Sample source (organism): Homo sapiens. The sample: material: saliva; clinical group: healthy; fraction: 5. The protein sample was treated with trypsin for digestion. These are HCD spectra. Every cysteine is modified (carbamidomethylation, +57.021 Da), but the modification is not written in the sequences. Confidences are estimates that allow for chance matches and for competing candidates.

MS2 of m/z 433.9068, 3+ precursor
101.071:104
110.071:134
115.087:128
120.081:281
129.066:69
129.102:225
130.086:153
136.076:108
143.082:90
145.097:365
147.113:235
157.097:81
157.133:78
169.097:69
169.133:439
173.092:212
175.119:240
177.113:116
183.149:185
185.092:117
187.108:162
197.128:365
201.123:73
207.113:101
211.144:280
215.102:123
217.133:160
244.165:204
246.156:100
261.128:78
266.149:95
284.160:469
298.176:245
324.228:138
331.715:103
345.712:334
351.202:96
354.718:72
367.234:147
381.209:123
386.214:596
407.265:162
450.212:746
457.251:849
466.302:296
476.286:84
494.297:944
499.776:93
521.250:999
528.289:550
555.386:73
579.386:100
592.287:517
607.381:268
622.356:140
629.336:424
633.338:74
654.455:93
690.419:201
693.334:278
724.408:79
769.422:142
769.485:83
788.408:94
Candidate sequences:
  PVSPLLTAAGM[+15.9949]AR (prob. 99%)
PTMs: oxidation on M11; Precursor error: -2.4 ppm; Share of listed intensity explained: 76%; Cleavages seen: 10 of 12; Protein: Creatine kinase U-type, mitochondrial (CKMT1A, P12532); Protein positions: 230-242; Protein's organism: Homo sapiens; Neutral mass: 1298.699 Da
Explained peaks:
ion	m/z
y1	175.119
y2	246.156
y4	450.212
y5	521.250
y5++	261.128
y6	592.287
y7	693.334
b2	197.128
b3	284.160
b4	381.209
b5	494.297
b6	607.381
y4-CH4SO	386.214
y5-CH4SO	457.251
y6-CH4SO	528.289
y7-CH4SO	629.336
y8-H2O	788.408
y10-H2O++	499.776
b3-H2O	266.149
b5-H2O	476.286
b7-H2O	690.419
a2	169.133
a5	466.302
a6	579.386
int. AG-CO	101.071
int. AA-CO	115.087
int. AG	129.066
int. AA	143.082
int. TA-CO	145.097
int. SP-CO	157.097
int. VS-H2O	169.097
int. TA	173.092
int. PL-CO	183.149
int. SP	185.092
int. VS	187.108
int. PL	211.144
int. SPL	298.176
int. PLL	324.228